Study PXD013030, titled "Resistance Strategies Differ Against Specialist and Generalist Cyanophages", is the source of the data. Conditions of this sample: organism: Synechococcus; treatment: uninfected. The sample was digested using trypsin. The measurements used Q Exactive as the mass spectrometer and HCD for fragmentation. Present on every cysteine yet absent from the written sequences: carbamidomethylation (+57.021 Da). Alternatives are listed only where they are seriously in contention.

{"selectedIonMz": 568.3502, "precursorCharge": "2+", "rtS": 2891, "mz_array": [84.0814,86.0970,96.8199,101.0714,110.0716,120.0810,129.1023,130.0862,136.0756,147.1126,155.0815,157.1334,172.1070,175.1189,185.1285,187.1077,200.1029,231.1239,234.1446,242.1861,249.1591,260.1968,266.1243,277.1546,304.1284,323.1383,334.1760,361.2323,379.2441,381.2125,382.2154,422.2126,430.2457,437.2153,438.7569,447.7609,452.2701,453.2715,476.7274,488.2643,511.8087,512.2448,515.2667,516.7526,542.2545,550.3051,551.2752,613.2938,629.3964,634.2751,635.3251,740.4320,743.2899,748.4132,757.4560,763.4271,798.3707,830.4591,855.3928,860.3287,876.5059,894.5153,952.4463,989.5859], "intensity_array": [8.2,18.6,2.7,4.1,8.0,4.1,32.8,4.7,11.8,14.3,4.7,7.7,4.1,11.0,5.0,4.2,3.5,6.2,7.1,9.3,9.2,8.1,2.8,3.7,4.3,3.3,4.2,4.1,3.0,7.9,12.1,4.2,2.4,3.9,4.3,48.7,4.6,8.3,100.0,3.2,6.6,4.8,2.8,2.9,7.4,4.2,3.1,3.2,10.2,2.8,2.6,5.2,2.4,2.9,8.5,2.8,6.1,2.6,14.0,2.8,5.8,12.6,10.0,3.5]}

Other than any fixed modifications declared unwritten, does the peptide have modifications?
No modification to report.

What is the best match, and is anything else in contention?
LKHQGAGAILK
How sure: 0.99

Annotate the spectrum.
[(84.0814, "immonium K-NH3"), (86.0970, "immonium L/I"), (101.0714, "immonium Q"), (110.0716, "immonium H"), (129.1023, "y1-H2O"), (130.0862, "y1-NH3"), (147.1126, "y1"), (200.1029, "internal-AGA"), (242.1861, "b2"), (260.1968, "y2"), (361.2323, "b3-H2O"), (379.2441, "b3"), (382.2154, "b8++"), (430.2457, "b9-NH3++"), (438.7569, "b9++"), (447.7609, "y9++"), (511.8087, "y10++"), (629.3964, "y7"), (740.4320, "y8-NH3"), (757.4560, "y8"), (763.4271, "b8"), (876.5059, "b9"), (894.5153, "y9"), (989.5859, "b10")]

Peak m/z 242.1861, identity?
m/z: 242.1861 | Ion: b2 | Description: the first 2 residues (LK), charge 1+

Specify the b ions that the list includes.
b2, b3, b8, b9 and b10.

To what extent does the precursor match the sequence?
m/z calculated: 568.3509. Resulting error: -1.3 ppm.